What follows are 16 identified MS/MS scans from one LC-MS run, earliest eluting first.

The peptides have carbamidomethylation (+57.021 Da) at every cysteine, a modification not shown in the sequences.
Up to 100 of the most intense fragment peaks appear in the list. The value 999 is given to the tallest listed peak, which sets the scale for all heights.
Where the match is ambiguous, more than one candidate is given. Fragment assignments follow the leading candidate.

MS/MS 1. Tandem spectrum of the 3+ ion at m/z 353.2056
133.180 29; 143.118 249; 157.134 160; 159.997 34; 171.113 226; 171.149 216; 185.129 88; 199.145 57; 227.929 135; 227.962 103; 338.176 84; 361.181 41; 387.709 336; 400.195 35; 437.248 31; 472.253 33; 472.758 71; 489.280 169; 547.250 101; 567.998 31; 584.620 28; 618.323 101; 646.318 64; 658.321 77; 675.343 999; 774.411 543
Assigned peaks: 143.12 int(AV-CO); 157.13 a(2); 171.11 int(AV); 171.15 int(VV-CO); 185.13 b(2); 199.15 int(VV); 338.18 y(6) 2+; 387.71 y(7) 2+; 400.20 int(GEGR); 437.25 y(8) 2+; 472.25 y(4)-NH3; 472.76 y(9) 2+; 489.28 y(4); 618.32 y(5); 658.32 y(6)-NH3; 675.34 y(6); 774.41 y(7)
Top hit: IAVVGEGREK, almost certain, 99%

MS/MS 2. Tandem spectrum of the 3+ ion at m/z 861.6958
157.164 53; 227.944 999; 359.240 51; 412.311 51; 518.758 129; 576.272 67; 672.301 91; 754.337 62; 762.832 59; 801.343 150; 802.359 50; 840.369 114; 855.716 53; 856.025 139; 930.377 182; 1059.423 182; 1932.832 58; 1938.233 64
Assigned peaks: 359.24 y(3); 518.76 y(9) 2+; 576.27 y(10) 2+; 672.30 b(6); 762.83 y(13) 2+; 801.34 b(7); 856.03 precursor-NH3 3+; 930.38 b(8); 1059.42 b(9)
Top hit: RGAEEEEEEEEDDSGEEM(+15.99)KALR, highly likely, 90%

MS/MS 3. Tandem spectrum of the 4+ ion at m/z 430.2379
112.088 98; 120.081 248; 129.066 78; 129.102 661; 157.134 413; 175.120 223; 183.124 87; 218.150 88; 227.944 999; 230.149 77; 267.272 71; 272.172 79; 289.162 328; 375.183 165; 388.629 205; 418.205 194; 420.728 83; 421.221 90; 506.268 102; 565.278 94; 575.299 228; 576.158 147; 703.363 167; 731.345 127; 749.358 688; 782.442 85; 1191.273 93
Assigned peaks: 112.09 imm(R-NH3); 120.08 imm(F); 157.13 a(2); 175.12 y(1); 230.15 int(TK); 289.16 y(3); 375.18 y(7) 2+; 418.21 y(4); 565.28 y(5); 703.36 y(13) 2+; 731.35 y(7)-H2O; 749.36 y(7)
Top hit: AIKVEQATKPSFEGGR, highly likely, 90%

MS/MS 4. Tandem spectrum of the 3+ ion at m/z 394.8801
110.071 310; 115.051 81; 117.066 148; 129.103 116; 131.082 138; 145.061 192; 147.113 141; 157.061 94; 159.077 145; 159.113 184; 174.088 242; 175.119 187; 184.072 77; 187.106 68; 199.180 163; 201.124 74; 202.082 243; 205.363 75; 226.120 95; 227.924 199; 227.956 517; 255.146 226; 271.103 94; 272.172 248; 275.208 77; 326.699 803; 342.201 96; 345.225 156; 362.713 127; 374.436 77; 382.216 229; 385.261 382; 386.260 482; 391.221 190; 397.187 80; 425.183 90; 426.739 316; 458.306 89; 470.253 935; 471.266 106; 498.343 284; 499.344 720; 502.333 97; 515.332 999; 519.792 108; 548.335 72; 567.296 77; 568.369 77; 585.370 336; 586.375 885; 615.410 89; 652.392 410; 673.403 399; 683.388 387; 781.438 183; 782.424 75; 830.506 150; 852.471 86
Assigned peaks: 110.07 imm(H); 117.07 a(2); 145.06 b(2); 175.12 y(1); 226.12 b(3)-H2O; 326.70 y(6) 2+; 345.23 y(3); 382.22 y(7)-H2O 2+; 391.22 y(7) 2+; 426.74 y(8) 2+; 458.31 y(4); 470.25 y(9) 2+; 515.33 y(5); 519.79 y(10) 2+; 652.39 y(6); 781.44 y(7); 852.47 y(8)
Top hit: GSVSAEHGLGLR, almost certain, 99%

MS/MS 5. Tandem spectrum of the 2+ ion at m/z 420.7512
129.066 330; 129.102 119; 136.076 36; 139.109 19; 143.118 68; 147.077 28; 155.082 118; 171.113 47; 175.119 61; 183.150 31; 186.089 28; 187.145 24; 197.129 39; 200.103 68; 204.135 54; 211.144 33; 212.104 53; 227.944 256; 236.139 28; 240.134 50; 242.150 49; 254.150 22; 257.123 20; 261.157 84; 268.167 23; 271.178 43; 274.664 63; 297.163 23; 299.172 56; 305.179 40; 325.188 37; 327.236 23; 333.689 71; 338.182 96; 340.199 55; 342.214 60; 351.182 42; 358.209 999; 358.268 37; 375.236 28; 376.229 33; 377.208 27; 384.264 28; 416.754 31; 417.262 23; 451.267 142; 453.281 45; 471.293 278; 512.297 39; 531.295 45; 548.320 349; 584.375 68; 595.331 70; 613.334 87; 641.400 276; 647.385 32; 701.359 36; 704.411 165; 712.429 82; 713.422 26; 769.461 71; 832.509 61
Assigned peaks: 129.07 b(2); 129.10 y(1)-H2O; 143.12 int(GL-CO); 155.08 int(PG); 171.11 int(GL); 183.15 int(LP-CO); 186.09 int(GAG); 200.10 b(3); 204.14 y(2); 211.14 int(LP); 212.10 int(PGG); 242.15 int(AGL); 257.12 b(4); 261.16 y(3); 268.17 int(LPG); 325.19 int(LPGG); 340.20 y(4)-H2O; 358.21 y(4); 471.29 y(5); 584.38 y(6); 641.40 y(7); 712.43 y(8); 769.46 y(9)
Top hit: AGAGLLPGGK, almost certain, 99%
Protein match: Striatin-interacting protein 1 (Strip1, G5BD71)
Likely co-fragmented peptide: AGAVEKGVPLYR, charge 3, m/z 420.58; its peaks: 175.12 y(1); 299.17 b(4); 338.18 y(2); 451.27 y(3); 548.32 y(4); 613.33 b(7); 647.39 y(5); 704.41 y(6); 832.51 y(7)

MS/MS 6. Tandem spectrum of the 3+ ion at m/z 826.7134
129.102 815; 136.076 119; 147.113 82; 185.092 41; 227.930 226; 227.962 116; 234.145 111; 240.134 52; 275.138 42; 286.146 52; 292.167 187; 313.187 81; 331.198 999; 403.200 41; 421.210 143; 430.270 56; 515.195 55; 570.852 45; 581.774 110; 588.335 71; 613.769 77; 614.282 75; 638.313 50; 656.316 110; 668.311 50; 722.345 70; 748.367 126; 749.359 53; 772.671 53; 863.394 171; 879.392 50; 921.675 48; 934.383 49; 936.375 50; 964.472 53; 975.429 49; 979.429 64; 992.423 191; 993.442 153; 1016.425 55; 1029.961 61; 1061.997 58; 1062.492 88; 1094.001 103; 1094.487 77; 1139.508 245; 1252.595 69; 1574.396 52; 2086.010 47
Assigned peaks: 129.10 y(1)-H2O; 136.08 imm(Y); 147.11 y(1); 185.09 int(PS); 234.15 y(2); 275.14 b(2)-NH3; 292.17 b(2); 313.19 y(3)-H2O; 331.20 y(3); 403.20 b(3)-H2O; 421.21 b(3); 430.27 y(4); 588.34 y(6); 613.77 b(10) 2+; 748.37 y(7); 863.39 y(8); 879.39 y(15) 2+; 964.47 b(8); 1016.43 b(17)-NH3 2+; 1139.51 y(10); 1252.60 y(11)
Top hit: YKETAQKDDM(+15.99)IFEDCGTVPSK, almost certain, 99%
Protein match: Sodium/potassium-transporting ATPase subunit beta (GW7_09541, G5CB51)

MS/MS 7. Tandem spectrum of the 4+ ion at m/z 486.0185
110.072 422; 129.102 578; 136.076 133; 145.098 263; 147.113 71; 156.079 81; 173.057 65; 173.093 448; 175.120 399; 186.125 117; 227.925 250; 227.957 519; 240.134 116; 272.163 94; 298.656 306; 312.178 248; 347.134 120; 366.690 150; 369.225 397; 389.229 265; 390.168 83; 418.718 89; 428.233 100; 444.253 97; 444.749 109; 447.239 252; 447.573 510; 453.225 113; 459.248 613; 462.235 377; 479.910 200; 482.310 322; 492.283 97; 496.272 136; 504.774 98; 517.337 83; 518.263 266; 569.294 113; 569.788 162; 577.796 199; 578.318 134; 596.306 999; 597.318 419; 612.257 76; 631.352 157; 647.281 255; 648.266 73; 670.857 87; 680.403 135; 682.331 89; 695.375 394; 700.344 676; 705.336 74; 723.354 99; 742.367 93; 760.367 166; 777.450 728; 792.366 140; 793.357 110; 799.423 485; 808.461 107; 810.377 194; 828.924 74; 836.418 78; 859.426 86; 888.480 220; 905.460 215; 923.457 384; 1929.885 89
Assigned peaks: 129.10 y(1)-H2O; 136.08 imm(Y); 147.11 y(1); 389.23 y(6) 2+; 418.72 b(7) 2+; 444.25 y(7)-H2O 2+; 444.75 y(7)-NH3 2+; 453.23 b(8)-H2O 2+; 462.24 b(8) 2+; 517.34 y(4); 680.40 y(5); 777.45 y(6); 836.42 b(7); 888.48 y(7)-NH3; 905.46 b(8)-H2O; 923.46 b(8)
Top hit: IQRPPEDSIQPYEKIK, highly likely, 90%

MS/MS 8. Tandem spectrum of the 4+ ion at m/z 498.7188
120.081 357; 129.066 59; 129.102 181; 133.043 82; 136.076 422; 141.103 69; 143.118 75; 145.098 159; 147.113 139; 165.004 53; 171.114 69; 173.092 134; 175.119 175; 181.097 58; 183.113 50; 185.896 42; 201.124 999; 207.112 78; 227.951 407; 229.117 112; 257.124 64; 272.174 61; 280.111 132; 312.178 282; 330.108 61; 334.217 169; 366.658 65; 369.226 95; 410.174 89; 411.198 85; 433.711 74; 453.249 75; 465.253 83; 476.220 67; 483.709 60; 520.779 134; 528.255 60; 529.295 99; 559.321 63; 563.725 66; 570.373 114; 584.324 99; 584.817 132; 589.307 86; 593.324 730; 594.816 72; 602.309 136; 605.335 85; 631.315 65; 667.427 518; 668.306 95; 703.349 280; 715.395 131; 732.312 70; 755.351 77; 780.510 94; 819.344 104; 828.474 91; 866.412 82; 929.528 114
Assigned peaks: 120.08 imm(F); 133.04 imm(C(cam)); 136.08 imm(Y); 175.12 y(1); 312.18 y(2); 366.66 y(6) 2+; 410.17 y(7) 2+; 433.71 b(7) 2+; 476.22 b(4); 483.71 y(8) 2+; 528.26 y(4); 563.73 y(9) 2+; 589.31 b(5); 703.35 b(6); 732.31 y(6); 819.34 y(7); 866.41 b(7)
Top hit: FGRDLNYCFSGM(+15.99)TDHR, almost certain, 99%

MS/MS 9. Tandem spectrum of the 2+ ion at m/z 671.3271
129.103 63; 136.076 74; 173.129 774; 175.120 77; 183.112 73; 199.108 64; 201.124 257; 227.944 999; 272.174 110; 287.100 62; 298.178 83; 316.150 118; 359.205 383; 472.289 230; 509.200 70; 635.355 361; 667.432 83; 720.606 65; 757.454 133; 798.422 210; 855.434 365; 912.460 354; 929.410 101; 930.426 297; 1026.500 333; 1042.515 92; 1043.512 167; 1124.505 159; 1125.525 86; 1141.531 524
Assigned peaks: 136.08 imm(Y); 173.13 a(2); 175.12 y(1); 183.11 b(2)-H2O; 201.12 b(2); 272.17 y(2); 287.10 int(DNG); 298.18 int(ISP); 316.15 b(3); 359.21 y(3); 472.29 y(4); 635.36 y(5); 798.42 y(6); 855.43 y(7); 912.46 y(8); 1026.50 y(9); 1124.51 y(10)-NH3; 1141.53 y(10)
Top hit: SLDNGGYYISPR, almost certain, 99%

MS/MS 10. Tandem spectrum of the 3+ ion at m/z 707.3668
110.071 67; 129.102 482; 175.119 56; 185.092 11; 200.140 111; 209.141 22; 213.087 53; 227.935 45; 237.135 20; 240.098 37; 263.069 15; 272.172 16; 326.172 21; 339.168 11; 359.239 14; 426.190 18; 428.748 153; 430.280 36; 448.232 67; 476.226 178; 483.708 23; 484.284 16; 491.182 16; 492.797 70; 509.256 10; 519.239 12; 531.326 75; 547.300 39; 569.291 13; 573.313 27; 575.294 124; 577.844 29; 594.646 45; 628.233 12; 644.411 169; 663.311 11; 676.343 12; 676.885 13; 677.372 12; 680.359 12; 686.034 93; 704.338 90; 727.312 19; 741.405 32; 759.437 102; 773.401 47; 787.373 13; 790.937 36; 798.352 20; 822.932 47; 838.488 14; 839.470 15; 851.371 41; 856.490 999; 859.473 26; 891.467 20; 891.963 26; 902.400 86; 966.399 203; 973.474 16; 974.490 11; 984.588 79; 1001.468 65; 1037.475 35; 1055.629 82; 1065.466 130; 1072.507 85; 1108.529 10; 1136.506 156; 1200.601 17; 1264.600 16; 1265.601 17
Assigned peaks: 110.07 imm(H); 175.12 y(1); 185.09 int(PD-CO); 200.14 int(AK); 209.14 int(VH-CO); 213.09 int(PD); 237.14 int(VH); 240.10 b(2); 263.07 int(M(+15.99)D); 326.17 int(PDL); 339.17 b(3); 359.24 y(3); 426.19 b(7) 2+; 428.75 y(8) 2+; 430.28 y(4); 448.23 a(4); 476.23 b(4); 483.71 b(8) 2+; 484.28 y(9)-NH3 2+; 491.18 int(VEM(+15.99)D); 492.80 y(9) 2+; 531.33 y(5); 547.30 a(5); 569.29 int(PDLTAA); 575.29 b(5); 577.84 y(11) 2+; 594.65 y(16) 3+; 644.41 y(6); 676.34 a(6); 686.03 precursor-CH4SO 3+; 704.34 b(6); 741.41 y(14)-CH4SO 2+; 759.44 y(7); 773.40 y(14) 2+; 787.37 b(7)-CH4SO; 790.94 y(15)-CH4SO 2+; 822.93 y(15) 2+; 839.47 y(8)-NH3; 851.37 b(7); 856.49 y(8); 891.47 y(16) 2+; 891.96 y(16) 2+ iso1; 902.40 b(8)-CH4SO; 966.40 b(8); 984.59 y(9); 1001.47 b(9)-CH4SO; 1037.48 a(9); 1055.63 y(10); 1065.47 b(9); 1072.51 b(10)-CH4SO; 1136.51 b(10); 1200.60 b(11)-CH4SO; 1264.60 b(11); 1265.60 b(11) iso1
Top hit: (-17.03)-QQVHVEM(+15.99)DVAKPDLTAALR, almost certain, 99%

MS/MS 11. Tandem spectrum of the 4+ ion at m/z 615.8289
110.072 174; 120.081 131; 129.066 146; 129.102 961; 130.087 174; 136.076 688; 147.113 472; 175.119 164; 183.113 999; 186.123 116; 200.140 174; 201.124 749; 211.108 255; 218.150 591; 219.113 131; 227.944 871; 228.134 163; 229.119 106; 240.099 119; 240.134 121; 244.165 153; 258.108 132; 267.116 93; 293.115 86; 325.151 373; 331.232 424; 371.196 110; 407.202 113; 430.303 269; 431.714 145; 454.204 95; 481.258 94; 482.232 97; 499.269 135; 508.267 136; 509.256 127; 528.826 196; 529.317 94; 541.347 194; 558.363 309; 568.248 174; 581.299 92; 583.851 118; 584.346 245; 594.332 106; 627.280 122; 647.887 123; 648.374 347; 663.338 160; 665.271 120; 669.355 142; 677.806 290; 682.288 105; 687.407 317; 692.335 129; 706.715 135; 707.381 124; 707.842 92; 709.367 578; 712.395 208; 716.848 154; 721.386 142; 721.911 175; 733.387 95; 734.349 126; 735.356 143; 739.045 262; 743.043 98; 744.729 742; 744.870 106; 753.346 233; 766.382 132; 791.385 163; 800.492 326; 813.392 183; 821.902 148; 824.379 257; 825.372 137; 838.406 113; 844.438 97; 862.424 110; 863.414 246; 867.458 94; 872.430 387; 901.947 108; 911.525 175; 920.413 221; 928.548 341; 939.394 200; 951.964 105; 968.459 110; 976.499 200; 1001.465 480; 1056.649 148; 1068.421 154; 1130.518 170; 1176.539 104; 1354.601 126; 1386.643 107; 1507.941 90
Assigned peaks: 129.10 y(1)-H2O; 130.09 y(1)-NH3; 136.08 imm(Y); 147.11 y(1); 200.14 y(2)-H2O; 201.12 a(2); 211.11 b(2)-H2O; 218.15 y(2); 228.13 int(NL); 229.12 b(2); 240.10 int(EQ-H2O); 258.11 int(EQ); 293.12 int(YE); 325.15 b(3)-H2O; 331.23 y(3); 371.20 int(QLE); 430.30 y(4); 528.83 y(9) 2+; 558.36 y(5); 583.85 y(10)-H2O 2+; 584.35 y(10)-NH3 2+; 594.33 b(5)-H2O; 647.89 y(11)-H2O 2+; 648.37 y(11)-NH3 2+; 687.41 y(6); 706.72 y(17) 3+; 709.37 b(6)-H2O; 712.40 y(12)-H2O 2+; 744.73 y(18) 3+; 800.49 y(7); 821.90 b(13)-H2O 2+; 867.46 y(14) 2+; 872.43 b(7)-H2O; 911.53 y(8)-NH3; 928.55 y(8); 951.96 b(15) 2+; 1001.47 b(8)-H2O; 1056.65 y(9); 1130.52 b(9)-H2O; 1386.64 b(11)-H2O
Top hit: EVNLRDYEEQQKQLEQVIAK, highly likely, 90%

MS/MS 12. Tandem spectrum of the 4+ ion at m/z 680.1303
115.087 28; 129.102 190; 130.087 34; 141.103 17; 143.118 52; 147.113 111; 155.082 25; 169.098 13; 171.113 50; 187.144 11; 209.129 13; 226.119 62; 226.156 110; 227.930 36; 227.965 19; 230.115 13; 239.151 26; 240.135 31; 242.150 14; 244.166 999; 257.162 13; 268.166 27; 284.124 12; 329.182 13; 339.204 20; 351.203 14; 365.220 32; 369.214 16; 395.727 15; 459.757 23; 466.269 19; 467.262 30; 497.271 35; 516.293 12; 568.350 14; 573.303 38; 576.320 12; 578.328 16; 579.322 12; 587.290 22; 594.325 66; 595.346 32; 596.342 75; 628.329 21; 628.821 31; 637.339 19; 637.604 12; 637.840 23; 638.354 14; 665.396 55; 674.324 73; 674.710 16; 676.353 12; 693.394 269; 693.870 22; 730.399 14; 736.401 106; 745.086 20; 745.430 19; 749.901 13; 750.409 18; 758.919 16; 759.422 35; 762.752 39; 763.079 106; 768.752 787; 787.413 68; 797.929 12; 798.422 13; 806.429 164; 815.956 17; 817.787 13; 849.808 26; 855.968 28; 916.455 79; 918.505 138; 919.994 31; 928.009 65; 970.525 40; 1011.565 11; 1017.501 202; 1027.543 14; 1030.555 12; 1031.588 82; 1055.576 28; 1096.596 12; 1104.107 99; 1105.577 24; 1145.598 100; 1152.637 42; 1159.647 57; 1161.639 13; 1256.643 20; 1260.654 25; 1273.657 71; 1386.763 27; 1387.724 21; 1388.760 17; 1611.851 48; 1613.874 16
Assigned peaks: 129.10 y(1)-H2O; 130.09 y(1)-NH3; 143.12 a(2); 147.11 y(1); 171.11 b(2); 226.16 y(2)-H2O; 244.17 y(2); 268.17 b(3); 284.12 int(PAD); 329.18 int(TQV); 339.20 int(PQI); 365.22 b(4); 369.21 int(PGLT); 466.27 int(PPGLT); 467.26 int(PQIQ); 497.27 int(PGLTQ); 594.33 int(PPGLTQ); 596.34 int(PGLTQV); 637.60 y(23) 4+; 749.90 y(13)-H2O 2+; 750.41 y(13)-NH3 2+; 758.92 y(13) 2+; 849.81 y(23) 3+; 928.01 y(16) 2+; 1030.56 y(9); 1260.65 y(11); 1388.76 y(12)
Top hit: VAPPGLTQVPQIQKTEISFRPADPK, highly likely, 90%

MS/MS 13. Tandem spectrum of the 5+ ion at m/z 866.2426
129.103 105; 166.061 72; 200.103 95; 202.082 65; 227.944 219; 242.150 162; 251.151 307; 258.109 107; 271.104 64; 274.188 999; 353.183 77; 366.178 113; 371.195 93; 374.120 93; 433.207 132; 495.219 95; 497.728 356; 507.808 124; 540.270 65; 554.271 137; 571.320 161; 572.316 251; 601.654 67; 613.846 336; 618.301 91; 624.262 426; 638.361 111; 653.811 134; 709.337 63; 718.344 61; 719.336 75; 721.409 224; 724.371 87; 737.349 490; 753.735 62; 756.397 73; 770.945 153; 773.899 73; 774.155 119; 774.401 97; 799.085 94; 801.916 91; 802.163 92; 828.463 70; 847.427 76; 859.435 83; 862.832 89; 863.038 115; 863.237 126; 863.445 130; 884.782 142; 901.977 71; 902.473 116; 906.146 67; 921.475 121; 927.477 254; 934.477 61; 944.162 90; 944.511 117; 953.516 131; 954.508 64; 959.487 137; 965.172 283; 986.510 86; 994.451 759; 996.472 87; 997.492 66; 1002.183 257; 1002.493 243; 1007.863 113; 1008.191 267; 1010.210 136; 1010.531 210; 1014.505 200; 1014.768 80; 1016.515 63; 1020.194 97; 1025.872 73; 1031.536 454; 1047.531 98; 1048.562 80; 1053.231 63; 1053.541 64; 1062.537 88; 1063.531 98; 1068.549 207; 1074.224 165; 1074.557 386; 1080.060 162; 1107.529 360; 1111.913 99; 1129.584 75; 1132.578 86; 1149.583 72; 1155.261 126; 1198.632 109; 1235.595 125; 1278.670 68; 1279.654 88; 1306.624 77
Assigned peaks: 200.10 int(QA); 242.15 int(IQ); 251.15 b(2); 258.11 int(QE); 274.19 y(2); 353.18 int(EIQ-H2O); 366.18 b(3); 371.20 int(EIQ); 374.12 int(DEE); 433.21 b(7) 2+; 495.22 b(4); 497.73 b(8) 2+; 507.81 y(9) 2+; 554.27 b(9) 2+; 601.65 y(16) 3+; 613.85 y(11) 2+; 618.30 b(10) 2+; 624.26 b(5); 653.81 b(11) 2+; 709.34 b(12)-NH3 2+; 719.34 b(6)-H2O; 721.41 y(13) 2+; 737.35 b(6); 770.95 y(14) 2+; 799.09 y(21) 3+; 828.46 y(15) 2+; 862.83 precursor-NH3 5+; 863.04 precursor-NH3 5+ iso1; 863.24 precursor-NH3 5+ iso2; 863.45 precursor-NH3 5+ iso3; 884.78 y(23) 3+; 901.98 y(16) 2+; 902.47 y(16) 2+ iso1; 927.48 y(24) 3+; 959.49 y(17) 2+; 965.17 y(25) 3+; 994.45 b(8); 1007.86 y(26) 3+; 1008.19 y(26) 3+ iso1; 1031.54 y(27) 3+; 1074.22 y(28) 3+; 1074.56 y(28) 3+ iso1; 1080.06 y(19) 2+; 1107.53 b(9); 1111.91 y(29) 3+; 1129.58 y(20) 2+; 1235.60 b(10); 1306.62 b(11)
Top hit: LHDEEIQELQAQIQEQHVQIDM(+15.99)DVSKPDLTAALRDVR, almost certain, 99%
Protein match: Vimentin (Vim, E3VX82)

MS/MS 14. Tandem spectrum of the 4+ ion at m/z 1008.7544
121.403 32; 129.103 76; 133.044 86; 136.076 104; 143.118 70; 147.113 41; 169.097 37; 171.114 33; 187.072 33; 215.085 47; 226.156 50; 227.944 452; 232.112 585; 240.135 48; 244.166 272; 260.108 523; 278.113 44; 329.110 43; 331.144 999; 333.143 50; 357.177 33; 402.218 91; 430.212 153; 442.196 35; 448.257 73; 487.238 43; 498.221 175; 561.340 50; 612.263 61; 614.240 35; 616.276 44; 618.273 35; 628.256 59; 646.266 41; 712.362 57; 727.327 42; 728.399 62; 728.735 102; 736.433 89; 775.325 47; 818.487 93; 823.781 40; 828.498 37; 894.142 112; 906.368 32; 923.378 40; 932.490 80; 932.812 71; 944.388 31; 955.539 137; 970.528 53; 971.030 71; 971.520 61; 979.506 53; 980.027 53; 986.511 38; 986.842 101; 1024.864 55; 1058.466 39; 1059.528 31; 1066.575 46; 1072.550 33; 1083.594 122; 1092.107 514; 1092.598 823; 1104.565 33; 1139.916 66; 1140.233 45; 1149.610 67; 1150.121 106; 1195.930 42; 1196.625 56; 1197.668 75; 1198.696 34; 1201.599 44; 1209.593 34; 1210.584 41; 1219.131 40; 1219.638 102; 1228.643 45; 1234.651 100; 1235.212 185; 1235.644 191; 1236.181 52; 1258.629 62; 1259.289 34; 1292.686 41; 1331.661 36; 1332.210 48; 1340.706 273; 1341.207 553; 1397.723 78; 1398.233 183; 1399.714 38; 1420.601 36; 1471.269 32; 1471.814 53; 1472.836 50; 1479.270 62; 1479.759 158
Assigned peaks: 129.10 y(1)-H2O; 133.04 a(1); 136.08 imm(Y); 143.12 int(VA-CO); 147.11 y(1); 171.11 int(VA); 187.07 int(GE); 226.16 y(2)-H2O; 232.11 a(2); 244.17 y(2); 260.11 b(2); 278.11 int(YN); 331.14 b(3); 357.18 int(AVGE); 402.22 a(4); 430.21 b(4); 448.26 y(4); 487.24 b(5); 498.22 int(PDGID); 561.34 y(5); 616.28 b(6); 728.40 y(19) 3+; 728.74 y(19) 3+ iso1; 736.43 y(13) 2+; 818.49 y(8); 894.14 y(24) 3+; 944.39 b(10)-H2O; 955.54 y(9); 970.53 y(17)-H2O 2+; 971.03 y(17)-H2O 2+ iso1; 986.51 y(26) 3+; 986.84 y(26) 3+ iso1; 1066.58 y(10)-NH3; 1083.59 y(10); 1092.11 y(19) 2+; 1149.61 y(20) 2+; 1150.12 y(20) 2+ iso1; 1201.60 y(33) 3+; 1234.65 y(22) 2+; 1332.21 y(24)-NH3 2+; 1340.71 y(24) 2+; 1341.21 y(24) 2+ iso1; 1397.72 y(25) 2+; 1398.23 y(25) 2+ iso1; 1479.27 y(26) 2+; 1479.76 y(26) 2+ iso1
Top hit: CVAVGESDGSIYNPDGIDPKELEDFKLQHGSILGFPK, almost certain, 99%

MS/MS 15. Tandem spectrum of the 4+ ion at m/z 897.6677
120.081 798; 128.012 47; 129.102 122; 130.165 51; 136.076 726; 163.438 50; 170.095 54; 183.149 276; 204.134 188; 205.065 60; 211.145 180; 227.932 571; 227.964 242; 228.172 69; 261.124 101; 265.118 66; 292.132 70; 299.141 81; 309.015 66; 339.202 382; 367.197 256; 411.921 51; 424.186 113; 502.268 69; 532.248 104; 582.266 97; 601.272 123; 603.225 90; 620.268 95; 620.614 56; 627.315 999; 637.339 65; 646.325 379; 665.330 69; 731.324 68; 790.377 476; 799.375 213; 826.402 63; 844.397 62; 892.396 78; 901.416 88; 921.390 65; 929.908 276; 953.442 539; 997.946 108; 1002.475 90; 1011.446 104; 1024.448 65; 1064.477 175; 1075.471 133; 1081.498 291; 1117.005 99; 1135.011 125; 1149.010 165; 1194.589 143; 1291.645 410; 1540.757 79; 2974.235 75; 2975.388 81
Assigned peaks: 120.08 imm(F); 129.10 y(1)-H2O; 136.08 imm(Y); 183.15 int(PL-CO); 204.13 y(2); 205.07 int(GM(+15.99)); 211.15 int(PL); 261.12 int(YP); 292.13 int(QY); 339.20 int(PLQ); 367.20 y(3); 424.19 int(YYP); 502.27 int(PLQY); 582.27 b(15) 3+; 601.27 b(16) 3+; 603.23 b(5); 620.27 b(17) 3+; 627.32 y(5); 646.33 y(10) 2+; 665.33 int(PLQYY); 731.32 b(6); 790.38 y(6); 799.38 b(14) 2+; 826.40 b(7)-H2O; 844.40 b(7); 892.40 b(16)-H2O 2+; 901.42 b(8); 921.39 b(17)-NH3 2+; 929.91 b(17) 2+; 953.44 y(7); 1002.48 b(9); 1011.45 b(18) 2+; 1024.45 y(18) 2+; 1064.48 y(8)-NH3; 1075.47 b(20) 2+; 1081.50 y(8); 1149.01 b(21) 2+; 1194.59 y(9); 1291.65 y(10)
Top hit: DEDKDKIGTVEYFGM(+15.99)GGYAGFPLQYYPYYGK, almost certain, 99%

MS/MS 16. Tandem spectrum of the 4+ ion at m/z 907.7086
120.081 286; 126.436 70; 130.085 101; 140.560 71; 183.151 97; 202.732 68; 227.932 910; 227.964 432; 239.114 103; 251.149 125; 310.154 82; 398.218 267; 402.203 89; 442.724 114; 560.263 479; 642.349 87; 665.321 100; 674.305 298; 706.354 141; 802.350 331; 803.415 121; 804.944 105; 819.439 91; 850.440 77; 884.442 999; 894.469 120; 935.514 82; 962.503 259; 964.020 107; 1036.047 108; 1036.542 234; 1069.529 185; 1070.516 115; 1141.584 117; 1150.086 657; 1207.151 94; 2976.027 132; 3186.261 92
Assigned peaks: 120.08 imm(F); 442.72 y(7) 2+; 560.26 y(4); 665.32 y(11) 2+; 674.31 y(5); 804.94 b(16) 2+; 884.44 y(7); 962.50 b(19) 2+; 1036.05 b(20) 2+; 1036.54 b(20) 2+ iso1; 1069.53 y(9); 1141.58 b(22)-NH3 2+; 1150.09 b(22) 2+
Top hit: VFNGSGKPIDRGPAVLAEDFLDIM(+15.99)GQPINPQCR, highly likely, 90%

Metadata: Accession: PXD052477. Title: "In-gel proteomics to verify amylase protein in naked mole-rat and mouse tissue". Species listed for the study: Mus musculus and Heterocephalus glaber. Recorded for this sample: extract: in-gel tryptic digest. Proteins were proteolysed with trypsin. The fragmentation method was HCD, and the measurements were made on Orbitrap Exploris 480.